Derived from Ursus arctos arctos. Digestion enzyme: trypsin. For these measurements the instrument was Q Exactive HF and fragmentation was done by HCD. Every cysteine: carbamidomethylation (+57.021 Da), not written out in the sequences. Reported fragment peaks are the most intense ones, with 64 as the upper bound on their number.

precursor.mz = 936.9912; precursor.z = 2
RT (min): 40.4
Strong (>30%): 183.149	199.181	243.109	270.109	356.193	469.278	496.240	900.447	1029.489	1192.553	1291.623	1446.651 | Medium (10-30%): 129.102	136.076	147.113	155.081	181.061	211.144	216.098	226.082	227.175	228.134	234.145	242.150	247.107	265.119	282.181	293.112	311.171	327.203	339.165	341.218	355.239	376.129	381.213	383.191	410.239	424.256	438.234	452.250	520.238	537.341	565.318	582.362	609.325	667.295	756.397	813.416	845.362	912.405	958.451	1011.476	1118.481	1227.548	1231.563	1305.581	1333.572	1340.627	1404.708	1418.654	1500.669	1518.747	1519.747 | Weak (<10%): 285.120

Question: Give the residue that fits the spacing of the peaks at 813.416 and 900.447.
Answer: The spacing of 87.031 matches serine (S), whose residue mass is 87.032.

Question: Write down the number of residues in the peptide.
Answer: 16 residues long.

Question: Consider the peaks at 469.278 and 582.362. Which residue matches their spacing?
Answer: The gap comes to 113.084. The residue that fits is leucine or isoleucine (L/I), residue mass 113.084.

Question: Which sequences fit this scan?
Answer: LIQNLVYESGFLDFSK
Confidence in the match: firm, 99%

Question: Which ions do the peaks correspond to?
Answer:
y10+ 1192.553
y11+ 1291.623
a2+ 199.181
y8+ 900.447
int. IQN 356.193
int. QN 243.109
b4+ 469.278
y4+ 496.240
y9+ 1029.489
y1-H2O+ 129.102
b5+ 582.362
y5+ 609.325
y3+ 381.213
y7+ 813.416
b2+ 227.175
immonium Y 136.076
b4-NH3+ 452.250
y2+ 234.145
int. YE-CO 265.119
y1+ 147.113
y9-H2O+ 1011.476
y12+ 1404.708
y13+ iso1 1519.747
int. IQ 242.150
int. NLV 327.203
y6+ 756.397
y13+ 1518.747
int. NL 228.134
int. YE 293.112

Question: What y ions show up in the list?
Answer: y1, y2, y3, y4, y5, y6, y7, y8, y9, y10, y11, y12 and y13.